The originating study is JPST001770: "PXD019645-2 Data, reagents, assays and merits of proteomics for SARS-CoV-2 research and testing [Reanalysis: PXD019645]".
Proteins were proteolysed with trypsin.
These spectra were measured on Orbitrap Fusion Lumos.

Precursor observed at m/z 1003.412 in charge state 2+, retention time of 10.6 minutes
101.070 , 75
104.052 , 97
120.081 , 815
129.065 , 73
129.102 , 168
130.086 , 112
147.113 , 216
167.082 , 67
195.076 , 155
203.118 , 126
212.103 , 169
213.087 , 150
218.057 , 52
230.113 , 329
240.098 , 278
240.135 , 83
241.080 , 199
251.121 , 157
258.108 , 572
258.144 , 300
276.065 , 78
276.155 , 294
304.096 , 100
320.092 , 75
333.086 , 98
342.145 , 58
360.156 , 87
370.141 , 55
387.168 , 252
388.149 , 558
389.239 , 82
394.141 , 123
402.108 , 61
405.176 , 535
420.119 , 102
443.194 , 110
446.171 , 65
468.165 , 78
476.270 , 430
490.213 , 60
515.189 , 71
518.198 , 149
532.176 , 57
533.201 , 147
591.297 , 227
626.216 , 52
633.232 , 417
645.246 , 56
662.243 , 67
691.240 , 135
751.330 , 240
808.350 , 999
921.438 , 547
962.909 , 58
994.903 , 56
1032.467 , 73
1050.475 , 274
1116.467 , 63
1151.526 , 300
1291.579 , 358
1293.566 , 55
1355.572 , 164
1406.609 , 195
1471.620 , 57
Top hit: QEFMDGM(+15.99)TELGC(+57.02)DSIEK
Assignment confidence: confident, 99%
Other candidates: none found
Modified residues: oxidation on M7 and carbamidomethylation on C12
Intensity explained: 81%
Precursor neutral mass: 2004.809 Da
Labelled peaks: 808.350 = y7, 120.081 = immonium F, 258.108 = b2, 388.149 = b3-NH3, 921.438 = y8, 405.176 = b3, 476.270 = y4, 633.232 = b5-H2O, 1291.579 = y12-CH4SO, 230.113 = a2, 258.144 = y2-H2O, 1151.526 = y10, 276.155 = y2, 240.098 = b2-H2O, 1050.475 = y9, 387.168 = b3-H2O, 751.330 = y6, 591.297 = y5, 147.113 = y1, 241.080 = b2-NH3, 1406.609 = y13-CH4SO, 129.102 = y1-H2O, 1355.572 = y12, 691.240 = b6-NH3, 394.141 = FMD internal, 130.086 = y1-NH3, 420.119 = GC(+57.02)DS internal, 304.096 = MDG internal, 333.086 = GC(+57.02)D internal, 104.052 = immonium M, 389.239 = y3, 276.065 = C(+57.02)D internal, 320.092 = DGM(+15.99) internal, 101.070 = a1, 1032.467 = y9-H2O, 446.171 = LGC(+57.02)D internal, 994.903 = parent-NH3 2+, 218.057 = GC(+57.02) internal